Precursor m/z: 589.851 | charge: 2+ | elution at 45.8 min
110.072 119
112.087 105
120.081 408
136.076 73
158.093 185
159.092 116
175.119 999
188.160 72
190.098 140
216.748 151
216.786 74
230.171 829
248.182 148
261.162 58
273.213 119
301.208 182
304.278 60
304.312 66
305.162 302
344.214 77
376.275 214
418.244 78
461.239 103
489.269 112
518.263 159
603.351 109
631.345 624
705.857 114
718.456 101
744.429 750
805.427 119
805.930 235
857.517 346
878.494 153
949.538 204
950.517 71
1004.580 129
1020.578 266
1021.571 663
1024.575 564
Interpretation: (+229.16)-AC(+57.02)GLIIFR (confident)
Species: Rattus norvegicus | Observed mass: 1177.687 Da | Stretches of unproven order: none
Fragment matches: 175.119: y1, 230.171: whole tag, 744.429: b5, 631.345: b4, 120.081: imm(F), 857.517: b6, 305.162: y2-NH3, 158.093: y1-NH3, 301.208: b1, 518.263: b3, 878.494: y7, 1004.580: b7, 273.213: a1, 603.351: a4, 112.087: imm(R-NH3), 461.239: b2, 718.456: y6, 418.244: y3-NH3, 261.162: internal IF

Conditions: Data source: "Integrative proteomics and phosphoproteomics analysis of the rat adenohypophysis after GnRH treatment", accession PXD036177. organism=Rattus norvegicus. Recorded for this sample: material: adenohypophysis; multiplexed conditions: negative control and GnRH (gonadorelin) treated. The sample was digested using trypsin. Spectra were acquired by HCD fragmentation; the instrument was Q Exactive HF.